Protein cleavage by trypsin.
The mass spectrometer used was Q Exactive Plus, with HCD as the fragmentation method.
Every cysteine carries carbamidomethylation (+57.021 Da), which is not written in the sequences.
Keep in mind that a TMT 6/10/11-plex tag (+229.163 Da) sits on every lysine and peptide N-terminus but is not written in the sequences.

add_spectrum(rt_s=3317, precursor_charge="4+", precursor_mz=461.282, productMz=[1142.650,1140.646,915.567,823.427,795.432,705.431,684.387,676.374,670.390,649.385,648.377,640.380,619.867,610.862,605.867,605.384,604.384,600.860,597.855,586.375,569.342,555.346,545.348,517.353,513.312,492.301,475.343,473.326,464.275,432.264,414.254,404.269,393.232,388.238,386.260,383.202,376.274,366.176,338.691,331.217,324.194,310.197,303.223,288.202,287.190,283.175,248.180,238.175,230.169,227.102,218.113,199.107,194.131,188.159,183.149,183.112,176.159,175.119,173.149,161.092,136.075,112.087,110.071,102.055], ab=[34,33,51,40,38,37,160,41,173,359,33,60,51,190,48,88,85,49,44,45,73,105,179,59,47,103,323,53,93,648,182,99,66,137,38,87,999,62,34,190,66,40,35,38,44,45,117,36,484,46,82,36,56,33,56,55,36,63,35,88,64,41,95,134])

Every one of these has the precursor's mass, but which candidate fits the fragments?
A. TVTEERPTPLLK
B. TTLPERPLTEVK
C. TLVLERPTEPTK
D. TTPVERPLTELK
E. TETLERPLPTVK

B
The number of matched b and y ions is 2 for A, 15 for B, 2 for C, 3 for D and 5 for E.

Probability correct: 0.99
What each peak is:
102.055 → immonium E
112.087 → immonium R-17
199.107 → internal-PE-28
227.102 → internal-PE
230.169 → cleaved tag
238.175 → y2^2+
303.223 → a1
331.217 → b1
376.274 → y1
383.202 → internal-PER
404.269 → a2
414.254 → b2-18
432.264 → b2
464.275 → b6^2+
475.343 → y2
517.353 → a3
545.348 → b3
569.342 → b8^2+
586.375 → y3-18
600.860 → y8^2+
604.384 → y3
610.862 → b9-18^2+
619.867 → b9^2+
640.380 → y9-18^2+
649.385 → y9^2+
684.387 → b10^2+
705.431 → y4
915.567 → y6